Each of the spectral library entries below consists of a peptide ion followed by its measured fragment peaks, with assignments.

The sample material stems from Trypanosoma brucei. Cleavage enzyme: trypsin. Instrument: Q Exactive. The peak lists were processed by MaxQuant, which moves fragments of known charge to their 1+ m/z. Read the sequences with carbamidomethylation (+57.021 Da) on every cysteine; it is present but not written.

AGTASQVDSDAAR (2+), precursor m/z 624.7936
101.071 7 a(2)
110.072 10
129.066 7 b(2)
129.103 22
145.098 17 int(TA-CO)
147.113 12
155.082 7 int(TA-H2O)
159.077 8 int(GT)
173.092 17 int(TA)
175.119 23 y(1)
184.109 10
212.103 29 b(3)-H2O
216.098 8 int(SQ)
230.114 25 b(3)
255.145 11
283.140 17 b(4)-H2O
317.194 16 y(3)
488.240 7
503.816 8
508.287 7
515.635 11
515.705 16
519.253 29 y(5)
548.685 34
553.135 16
554.256 9
560.159 9
560.336 12
565.562 14
582.542 16
610.045 6
630.295 15
634.280 73 y(6)
733.348 76 y(7)
861.407 35 y(8)
948.438 100 y(9)
1019.473 15 y(10)
1105.044 12
1230.566 14
1247.633 90
Probability correct: 99%

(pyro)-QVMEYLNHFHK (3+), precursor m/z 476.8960
104.053 50 immonium M
110.072 54 immonium H
120.081 83 immonium F
128.082 14
129.103 32 y(1)-H2O
130.086 17 y(1)-NH3
131.118 24
136.076 48 immonium Y
147.113 28 y(1)
158.093 18
166.061 17
169.098 15
175.119 34
183.113 57 a(2)
187.108 22
201.124 27
207.125 14
215.103 15
229.119 13
233.165 18
235.119 45
242.150 24
261.091 20
265.119 13
580.311 18
682.342 18 y(5)
711.350 84
719.410 99
795.428 19 y(6)
840.508 23
856.470 41
953.524 59
958.490 20 y(7)
1069.525 26 y(8)-H2O
1082.634 19
1087.533 15 y(8)
1211.676 55
1218.580 13 y(9)
1348.738 100
1461.821 32
Probability correct: 99%

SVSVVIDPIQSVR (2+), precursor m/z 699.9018
120.081 34
129.103 18
136.076 18
159.093 9
159.113 69 a(2)
169.134 9
175.119 17 y(1)
180.102 15
187.108 70 b(2)
211.144 12 int(PI)
217.134 12
219.149 17
244.166 12
245.129 19
256.129 52 b(3)-H2O
274.140 22 b(3)
286.177 17 int(VSV)
327.202 11
344.201 23
355.198 64 b(4)-H2O
373.209 20 b(4)
428.251 13 int(IQSV)
454.269 9 b(5)-H2O
472.280 11 b(5)
662.320 9
663.324 26
732.400 9
776.411 25
814.443 71 y(7)
927.528 100 y(8)
939.480 17
940.476 32
1001.511 18
1001.522 10
1026.595 73 y(9)
1038.542 30
1185.612 27
1190.615 15
1212.698 26 y(11)
1283.661 11
Probability correct: 99%